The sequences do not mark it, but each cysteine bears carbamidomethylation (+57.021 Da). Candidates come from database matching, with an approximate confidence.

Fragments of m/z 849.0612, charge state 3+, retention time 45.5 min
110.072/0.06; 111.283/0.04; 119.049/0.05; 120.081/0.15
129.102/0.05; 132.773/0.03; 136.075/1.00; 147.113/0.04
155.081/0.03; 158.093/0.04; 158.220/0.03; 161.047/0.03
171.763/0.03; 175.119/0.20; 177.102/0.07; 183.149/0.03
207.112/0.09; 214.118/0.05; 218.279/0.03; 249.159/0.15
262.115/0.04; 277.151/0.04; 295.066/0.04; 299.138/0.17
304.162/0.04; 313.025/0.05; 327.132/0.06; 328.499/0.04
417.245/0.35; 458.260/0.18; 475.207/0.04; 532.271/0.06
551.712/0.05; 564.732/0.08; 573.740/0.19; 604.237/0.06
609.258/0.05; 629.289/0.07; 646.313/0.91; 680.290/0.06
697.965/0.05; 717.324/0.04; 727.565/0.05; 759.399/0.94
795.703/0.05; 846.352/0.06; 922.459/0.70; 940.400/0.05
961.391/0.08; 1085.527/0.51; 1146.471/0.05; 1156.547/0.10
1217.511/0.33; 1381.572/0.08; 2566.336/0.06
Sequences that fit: {"SRSSEYHLEDNAAYYLNDLER": "90%"}
Molecular formula: C109H161N31O40
Calculated monoisotopic mass: 2544.1517 Da
Error: +4.0 ppm
Cleavages seen: 8 of 20
Protein: Guanine nucleotide-binding protein G(z) subunit alpha (GNAZ, P19086)
Protein positions: 142-162
Protein's organism: Homo sapiens
Peak annotations: y1 175.119 | y2 304.162 | y3 417.245 | y4 532.271 | y5 646.313 | y6 759.399 | y7 922.459 | y8 1085.527 | y1-NH3 158.093 | y5-NH3 629.289 | internal YY-CO 299.138 | internal YY 327.132 | imm. H 110.072 | imm. Y 136.075

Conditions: Sample source (organism): Homo sapiens. Fragmentation = HCD.